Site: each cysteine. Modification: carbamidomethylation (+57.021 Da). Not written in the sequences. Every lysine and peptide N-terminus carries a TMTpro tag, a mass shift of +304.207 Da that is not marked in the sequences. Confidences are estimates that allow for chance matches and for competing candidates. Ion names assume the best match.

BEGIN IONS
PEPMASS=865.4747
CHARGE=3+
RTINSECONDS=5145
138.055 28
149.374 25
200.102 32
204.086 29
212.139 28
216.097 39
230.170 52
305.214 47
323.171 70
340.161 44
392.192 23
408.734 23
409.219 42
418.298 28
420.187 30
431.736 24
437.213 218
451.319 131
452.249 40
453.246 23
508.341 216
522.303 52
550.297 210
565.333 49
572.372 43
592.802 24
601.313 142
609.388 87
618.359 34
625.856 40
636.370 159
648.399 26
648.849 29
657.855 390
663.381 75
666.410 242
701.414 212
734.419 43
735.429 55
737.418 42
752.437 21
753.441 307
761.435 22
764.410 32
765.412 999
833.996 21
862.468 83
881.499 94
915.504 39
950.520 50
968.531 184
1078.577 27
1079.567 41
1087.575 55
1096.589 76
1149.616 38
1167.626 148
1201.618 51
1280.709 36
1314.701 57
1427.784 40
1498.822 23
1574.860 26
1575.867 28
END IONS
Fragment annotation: 451.319: y1+ +K | 508.341: y2+ +G | 609.388: y3+ +T | 666.410: y4+ +G | 753.441: y5+ +S | 881.499: y6+ +Q | 968.531: y7+ +S | 1096.589: y8+ +Q | 1167.626: y9+ +A | 1280.709: y10+ +I | 915.504: y15++ | 452.249: b1+ +M(+15.99) | 565.333: b2+ +L | 636.370: b3+ +A | 765.412: b4+ +E | 862.468: b5+ +P | 1087.575: b7+ +PQ | 1201.618: b8+ +N | 1314.701: b9+ +L | 1427.784: b10+ +I | 1498.822: b11+ +A | 648.399: y4-H2O+ | 735.429: y5-H2O+ | 950.520: y7-H2O+ | 1078.577: y8-H2O+ | 1079.567: y8-NH3+ | 1149.616: y9-H2O+ | 572.372: b3-CH4SO+ | 618.359: b3-H2O+ | 701.414: b4-CH4SO+ | 737.418: a4+ | 200.102: AQ internal | 216.097: QS internal | 323.171: PPQ internal | 340.161: PQN internal | 437.213: PPQN internal | 453.246: PQNL internal | 550.297: PPQNL internal | 663.381: PPQNLI internal | 305.214: whole tag
Rank 1: M(+15.99)LAEPPQNLIAQSQSGTGK
Posterior probability: 99%
Theoretical neutral mass: 2593.4031 Da; Explained intensity: 79%; Bond coverage: 17 of 18; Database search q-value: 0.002; Measured neutral mass: 2593.402 Da; Termini: one end was not made by the enzyme; Residues the ladder does not order: P6-Q7

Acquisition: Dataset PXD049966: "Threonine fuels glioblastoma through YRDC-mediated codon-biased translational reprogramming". Species: Homo sapiens. Recorded for this sample: strain: GSC456; material: glioblastoma stem cells; health: glioblastoma; fraction: 04. The proteins had been digested by trypsin. The fragmentation method was HCD, and the measurements were made on Orbitrap Fusion Lumos.